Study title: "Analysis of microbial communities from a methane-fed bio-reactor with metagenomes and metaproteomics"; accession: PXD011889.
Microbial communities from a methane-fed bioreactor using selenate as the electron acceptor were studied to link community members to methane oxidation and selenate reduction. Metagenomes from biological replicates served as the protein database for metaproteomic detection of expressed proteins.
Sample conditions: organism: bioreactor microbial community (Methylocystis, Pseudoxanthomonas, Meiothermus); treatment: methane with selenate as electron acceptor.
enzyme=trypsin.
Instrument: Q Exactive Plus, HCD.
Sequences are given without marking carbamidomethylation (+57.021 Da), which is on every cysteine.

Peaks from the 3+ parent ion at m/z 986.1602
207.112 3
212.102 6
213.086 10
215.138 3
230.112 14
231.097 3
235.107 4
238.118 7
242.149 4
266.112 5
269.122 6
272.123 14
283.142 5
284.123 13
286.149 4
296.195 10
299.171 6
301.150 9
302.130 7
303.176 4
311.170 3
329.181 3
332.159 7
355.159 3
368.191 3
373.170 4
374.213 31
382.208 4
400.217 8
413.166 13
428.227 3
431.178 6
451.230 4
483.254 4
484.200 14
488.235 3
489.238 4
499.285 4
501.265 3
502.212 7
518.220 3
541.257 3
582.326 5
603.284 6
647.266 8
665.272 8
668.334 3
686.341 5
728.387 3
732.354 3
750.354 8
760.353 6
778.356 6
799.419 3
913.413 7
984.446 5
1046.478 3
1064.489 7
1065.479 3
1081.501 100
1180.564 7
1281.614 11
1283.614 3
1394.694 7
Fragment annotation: 303.18 is y2 | 374.21 is y3 | 489.24 is y4 | 603.28 is y5 | 750.35 is y6 | 913.41 is y7 | 984.45 is y8 | 1081.50 is y9 | 541.26 is y9(2+) | 1180.56 is y10 | 1281.61 is y11 | 1394.69 is y12 | 231.10 is b2 | 302.13 is b3 | 431.18 is b4 | 502.21 is b5 | 665.27 is b6 | 778.36 is b7 | 1064.49 is b10 | 286.15 is y2-17 | 213.09 is b2-18 | 284.12 is b3-18 | 413.17 is b4-18 | 484.20 is b5-18 | 647.27 is b6-18 | 760.35 is b7-18 | 1046.48 is b10-18 | 207.11 is int(AY-28) | 212.10 is int(QT-18) | 215.14 is int(IT) | 230.11 is int(QT) | 235.11 is int(AY) | 272.12 is int(AEA) | 299.17 is int(LGQ) | 301.15 is int(TQA) | 311.17 is int(QTV-18) | 329.18 is int(QTV) | 332.16 is int(PAY) | 373.17 is int(TAEA) | 400.22 is int(LGQT)
Interpretation: ETAEAYLGQTVTQAVITVPAYFNDAQR
P(correct): 99%
Other candidates: none close
PTMs: none | Elemental formula: C131H202N34O44 | Matched intensity: 80% | Bond coverage: 18 of 26 | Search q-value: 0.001 | From protein: Chaperone protein DnaK (dnaK_1, A0A9W6GRY0) | Location: 125-151 | Observed mass: 2955.459 Da | Stretches of unproven order: E1-T2, G8-T10, V11-V15, Q26-R27